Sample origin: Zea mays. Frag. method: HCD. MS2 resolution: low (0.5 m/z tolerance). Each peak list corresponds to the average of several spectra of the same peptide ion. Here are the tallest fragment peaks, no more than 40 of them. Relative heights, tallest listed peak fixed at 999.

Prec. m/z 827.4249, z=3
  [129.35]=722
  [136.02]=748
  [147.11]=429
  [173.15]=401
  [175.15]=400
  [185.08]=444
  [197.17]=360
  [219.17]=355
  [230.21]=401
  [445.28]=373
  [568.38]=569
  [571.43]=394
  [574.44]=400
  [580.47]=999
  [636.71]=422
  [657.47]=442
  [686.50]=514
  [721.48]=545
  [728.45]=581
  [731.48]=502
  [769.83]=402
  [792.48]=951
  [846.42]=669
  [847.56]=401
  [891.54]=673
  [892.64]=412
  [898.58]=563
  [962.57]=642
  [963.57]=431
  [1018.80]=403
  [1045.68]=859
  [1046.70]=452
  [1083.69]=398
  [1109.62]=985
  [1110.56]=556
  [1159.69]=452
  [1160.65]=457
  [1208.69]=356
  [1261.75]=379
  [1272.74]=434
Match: GRPSVAYDQQGLVFAVAM(ox)EGGAIK [0.99]
Mods: oxidation on M18
Molecular formula: C109H174N30O34S
Share of listed intensity explained: 61%
Bond coverage: 13 of 23
Stretches of unproven order: G1-A6, Q9-G11, G20-I23
Identified fragments: immonium Y (136.02), y1 (147.11), b2-17 (197.17), y5 (445.28), b6 (568.38), y6 (574.44), b11^2 (580.47), b13^2 (686.50), y7 (721.48), b7 (731.48), y8 (792.48), b8 (846.42), b8 13C (847.56), y9 (891.54), y9 13C (892.64), y10 (962.57), y10 13C (963.57), b19^2 (1018.80), y11 (1109.62), y11 13C (1110.56), b11 (1159.69), y12 (1208.69), b12 (1272.74)